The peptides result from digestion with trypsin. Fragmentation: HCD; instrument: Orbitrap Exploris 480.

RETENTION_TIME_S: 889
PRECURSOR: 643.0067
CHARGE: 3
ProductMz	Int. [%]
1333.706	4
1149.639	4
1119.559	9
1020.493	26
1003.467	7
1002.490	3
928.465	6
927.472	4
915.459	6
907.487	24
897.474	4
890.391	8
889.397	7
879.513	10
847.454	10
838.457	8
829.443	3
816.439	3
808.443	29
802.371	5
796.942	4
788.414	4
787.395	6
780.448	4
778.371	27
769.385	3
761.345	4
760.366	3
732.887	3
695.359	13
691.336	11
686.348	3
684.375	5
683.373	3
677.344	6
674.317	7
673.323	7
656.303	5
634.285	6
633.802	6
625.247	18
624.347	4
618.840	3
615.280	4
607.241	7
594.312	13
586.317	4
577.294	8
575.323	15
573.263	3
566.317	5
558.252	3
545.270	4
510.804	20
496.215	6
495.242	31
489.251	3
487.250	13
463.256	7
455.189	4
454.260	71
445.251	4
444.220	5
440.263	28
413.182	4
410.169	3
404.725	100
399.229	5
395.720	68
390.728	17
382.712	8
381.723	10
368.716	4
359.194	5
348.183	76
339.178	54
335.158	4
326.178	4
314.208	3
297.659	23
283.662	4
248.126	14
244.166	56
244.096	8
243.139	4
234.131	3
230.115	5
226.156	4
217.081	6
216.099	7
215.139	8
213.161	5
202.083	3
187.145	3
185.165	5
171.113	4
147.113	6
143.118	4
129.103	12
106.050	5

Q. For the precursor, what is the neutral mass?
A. From (m/z − 1.00728) × 3 we get 1925.998 Da.

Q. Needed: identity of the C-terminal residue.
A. Serine, S.

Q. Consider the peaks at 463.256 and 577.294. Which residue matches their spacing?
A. The gap equals 114.038 and corresponds to asparagine (N), which has a residue mass of 114.043.

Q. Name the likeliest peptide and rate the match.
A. RSNHVTLVLESNNKTQS
P(correct): 99%
Also possible: none found

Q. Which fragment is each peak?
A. 106.05 y1+, 185.17 int. LV-CO, 187.15 int. TL-CO, 202.08 int. SN, 213.16 int. LV, 215.14 int. TL, 216.10 y2-H2O+, 217.08 y2-NH3+, 230.12 int. TQ, 248.13 b4++, 297.66 b5++, 314.21 int. VTL, 335.16 y3+, 339.18 b6-H2O++, 348.18 b6++, 395.72 b7-H2O++, 404.73 b7++, 444.22 int. SNNK, 445.25 b8-H2O++, 454.26 b8++, 463.26 y4+, 495.24 b4+, 510.80 b9++, 566.32 b10-H2O++, 575.32 b10++, 577.29 y5+, 594.31 b5+, 618.84 b11++, 673.32 y6-H2O+, 674.32 y6-NH3+, 677.34 b6-H2O+, 691.34 y6+, 695.36 b6+, 732.89 b13++, 760.37 y7-H2O+, 761.35 y7-NH3+, 778.37 y7+, 780.45 a7+, 788.41 b14-NH3++, 808.44 b7+, 838.46 b15-H2O++, 847.45 b15++, 889.40 y8-H2O+, 890.39 y8-NH3+, 1002.49 y9-H2O+, 1003.47 y9-NH3+, 1020.49 y9+, 1119.56 y10+, 1149.64 b10+, 1333.71 y12+

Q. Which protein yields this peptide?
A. Large ribosomal subunit protein uL22 (rplV, F0REZ7, Cellulophaga lytica), residues 119 to 135.